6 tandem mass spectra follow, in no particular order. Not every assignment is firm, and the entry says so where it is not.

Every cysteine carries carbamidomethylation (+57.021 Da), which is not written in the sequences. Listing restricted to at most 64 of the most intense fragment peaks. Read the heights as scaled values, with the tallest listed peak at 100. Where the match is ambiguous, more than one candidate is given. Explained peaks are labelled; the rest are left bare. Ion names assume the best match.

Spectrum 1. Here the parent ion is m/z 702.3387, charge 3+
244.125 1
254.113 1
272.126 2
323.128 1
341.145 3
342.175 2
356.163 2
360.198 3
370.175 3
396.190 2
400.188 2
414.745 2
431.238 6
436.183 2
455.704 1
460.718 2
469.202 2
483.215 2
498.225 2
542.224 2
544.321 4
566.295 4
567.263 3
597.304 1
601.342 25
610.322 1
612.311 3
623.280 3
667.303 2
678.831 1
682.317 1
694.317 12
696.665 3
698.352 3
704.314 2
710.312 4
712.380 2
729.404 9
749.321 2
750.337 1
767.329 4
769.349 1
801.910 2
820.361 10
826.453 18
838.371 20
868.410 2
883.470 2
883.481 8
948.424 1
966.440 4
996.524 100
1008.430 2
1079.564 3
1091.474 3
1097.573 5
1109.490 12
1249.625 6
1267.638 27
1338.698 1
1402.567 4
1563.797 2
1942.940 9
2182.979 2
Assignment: unassigned

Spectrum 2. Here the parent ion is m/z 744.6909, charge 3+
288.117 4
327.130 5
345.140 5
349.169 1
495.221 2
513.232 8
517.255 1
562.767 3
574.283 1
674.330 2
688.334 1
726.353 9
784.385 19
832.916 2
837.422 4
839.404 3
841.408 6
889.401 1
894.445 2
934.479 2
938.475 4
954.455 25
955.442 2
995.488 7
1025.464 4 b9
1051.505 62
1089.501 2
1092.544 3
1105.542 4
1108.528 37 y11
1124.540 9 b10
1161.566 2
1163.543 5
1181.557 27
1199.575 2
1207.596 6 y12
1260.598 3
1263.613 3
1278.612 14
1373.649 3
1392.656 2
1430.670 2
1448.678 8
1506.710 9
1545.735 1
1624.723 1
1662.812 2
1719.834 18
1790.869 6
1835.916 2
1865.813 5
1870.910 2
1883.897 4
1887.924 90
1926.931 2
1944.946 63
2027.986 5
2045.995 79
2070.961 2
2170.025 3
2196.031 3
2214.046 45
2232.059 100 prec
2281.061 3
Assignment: GYPTYTNVEVVNDGAESAAFK (prob. 0.25) or something else (prob. 0.75)

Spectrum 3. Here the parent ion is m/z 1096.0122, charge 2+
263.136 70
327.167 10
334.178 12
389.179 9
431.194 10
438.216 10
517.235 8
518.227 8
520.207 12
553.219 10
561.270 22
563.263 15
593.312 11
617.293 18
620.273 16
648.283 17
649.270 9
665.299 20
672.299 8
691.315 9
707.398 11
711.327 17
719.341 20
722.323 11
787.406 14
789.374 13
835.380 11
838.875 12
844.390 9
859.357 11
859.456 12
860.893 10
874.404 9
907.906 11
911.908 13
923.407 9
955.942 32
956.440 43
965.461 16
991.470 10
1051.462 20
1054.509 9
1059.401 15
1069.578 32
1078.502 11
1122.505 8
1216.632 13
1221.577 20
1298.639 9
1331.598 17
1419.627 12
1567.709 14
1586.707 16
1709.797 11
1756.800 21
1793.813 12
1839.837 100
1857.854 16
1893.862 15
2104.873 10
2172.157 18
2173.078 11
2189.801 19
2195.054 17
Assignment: none found

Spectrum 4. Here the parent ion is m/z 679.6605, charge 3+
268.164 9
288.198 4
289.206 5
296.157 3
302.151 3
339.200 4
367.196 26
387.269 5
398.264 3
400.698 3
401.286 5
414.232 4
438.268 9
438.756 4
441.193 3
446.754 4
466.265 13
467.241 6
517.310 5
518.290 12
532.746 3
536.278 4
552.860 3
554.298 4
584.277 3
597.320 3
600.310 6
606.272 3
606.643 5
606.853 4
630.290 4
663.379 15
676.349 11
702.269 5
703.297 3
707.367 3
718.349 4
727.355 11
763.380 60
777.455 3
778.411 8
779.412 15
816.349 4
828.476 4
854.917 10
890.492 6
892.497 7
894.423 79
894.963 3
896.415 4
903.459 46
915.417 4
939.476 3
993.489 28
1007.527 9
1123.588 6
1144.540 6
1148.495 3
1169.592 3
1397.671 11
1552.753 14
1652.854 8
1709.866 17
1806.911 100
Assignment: no peptide assigned

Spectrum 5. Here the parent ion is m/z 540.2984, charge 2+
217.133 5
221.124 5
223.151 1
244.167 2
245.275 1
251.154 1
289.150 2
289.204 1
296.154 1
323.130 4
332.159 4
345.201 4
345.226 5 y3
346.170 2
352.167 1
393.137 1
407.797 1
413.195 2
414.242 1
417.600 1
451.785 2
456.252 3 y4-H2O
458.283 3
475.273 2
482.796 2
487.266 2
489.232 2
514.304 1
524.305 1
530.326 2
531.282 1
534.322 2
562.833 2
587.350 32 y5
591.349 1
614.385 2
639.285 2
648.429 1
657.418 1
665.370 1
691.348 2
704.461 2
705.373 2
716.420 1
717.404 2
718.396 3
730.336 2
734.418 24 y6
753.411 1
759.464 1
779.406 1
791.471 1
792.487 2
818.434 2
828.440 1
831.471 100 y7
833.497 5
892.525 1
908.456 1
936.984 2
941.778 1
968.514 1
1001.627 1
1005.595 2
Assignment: TFPFLEGLR (prob. 0.70) or something else (prob. 0.30)

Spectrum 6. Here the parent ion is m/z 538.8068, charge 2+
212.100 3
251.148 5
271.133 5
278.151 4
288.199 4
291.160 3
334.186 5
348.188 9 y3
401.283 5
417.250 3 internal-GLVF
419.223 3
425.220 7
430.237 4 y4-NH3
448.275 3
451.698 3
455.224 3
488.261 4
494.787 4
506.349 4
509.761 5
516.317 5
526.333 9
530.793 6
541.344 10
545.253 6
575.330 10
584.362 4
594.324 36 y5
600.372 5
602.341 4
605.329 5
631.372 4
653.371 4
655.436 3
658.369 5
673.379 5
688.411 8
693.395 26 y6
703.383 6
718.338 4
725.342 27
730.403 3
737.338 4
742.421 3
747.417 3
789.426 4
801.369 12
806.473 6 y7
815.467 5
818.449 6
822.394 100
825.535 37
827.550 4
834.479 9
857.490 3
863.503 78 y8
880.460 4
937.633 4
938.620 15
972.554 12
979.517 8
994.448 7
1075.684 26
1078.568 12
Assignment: NVGLVFVNSK (prob. 0.80) or something else (prob. 0.20)

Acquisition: The specimen is from Homo sapiens. Digested with trypsin. Spectra were acquired on timsTOF Pro. These are deconvoluted peaks, so an ion of higher charge, the precursor included, can appear at its 1+ m/z.